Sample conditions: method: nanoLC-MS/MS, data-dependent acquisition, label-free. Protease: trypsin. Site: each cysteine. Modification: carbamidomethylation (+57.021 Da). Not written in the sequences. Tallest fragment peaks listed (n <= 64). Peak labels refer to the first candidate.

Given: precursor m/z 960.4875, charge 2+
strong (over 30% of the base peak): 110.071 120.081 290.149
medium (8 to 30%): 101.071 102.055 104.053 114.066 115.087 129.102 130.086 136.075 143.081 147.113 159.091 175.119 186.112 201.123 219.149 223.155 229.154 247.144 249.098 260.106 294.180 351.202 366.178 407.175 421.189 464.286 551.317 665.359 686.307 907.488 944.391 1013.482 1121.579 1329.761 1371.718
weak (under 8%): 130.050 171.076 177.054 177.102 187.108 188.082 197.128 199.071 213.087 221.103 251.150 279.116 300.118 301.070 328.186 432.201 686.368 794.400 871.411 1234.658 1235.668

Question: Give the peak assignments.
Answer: y1+ at 147.113, y2+ at 294.180, y3+ at 351.202, y4+ at 464.286, y5+ at 551.317, y6+ at 665.359, y7+ at 794.400, y8+ at 907.488, y10+ at 1121.579, y11+ at 1234.658, y12+ at 1371.718, y12++ at 686.368, b1+ at 143.081, b2+ at 290.149, b3+ at 421.189, b5+ at 686.307, b8+ at 1013.482, y1-H2O+ at 129.102, y1-NH3+ at 130.086, a1+ at 115.087, internal SL at 201.123, internal HI-CO at 223.155, internal HI at 251.150, internal MQ at 260.106, internal FM at 279.116, internal IDV at 328.186, internal HID at 366.178, internal FMQ at 407.175, imm. Q at 101.071, imm. E at 102.055, imm. M at 104.053, imm. H at 110.071, imm. F at 120.081, y11+ isotope at 1235.668

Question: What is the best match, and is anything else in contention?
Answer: {"[Carbamyl]-VFMQHIDVLENSLGFK": 0.90}

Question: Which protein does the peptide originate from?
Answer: Major urinary protein (P02761), residues 59 to 74 (other genes whose proteins hold it: 12).

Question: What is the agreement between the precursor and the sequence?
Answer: The calculated m/z is 960.4878, so the error is -0.3 ppm.

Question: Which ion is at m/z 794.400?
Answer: The ion at m/z 794.400 is y7+, corresponding to the last 7 residues (ENSLGFK), charge 1+.

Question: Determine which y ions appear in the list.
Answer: y1, y2, y3, y4, y5, y6, y7, y8, y10, y11 and y12.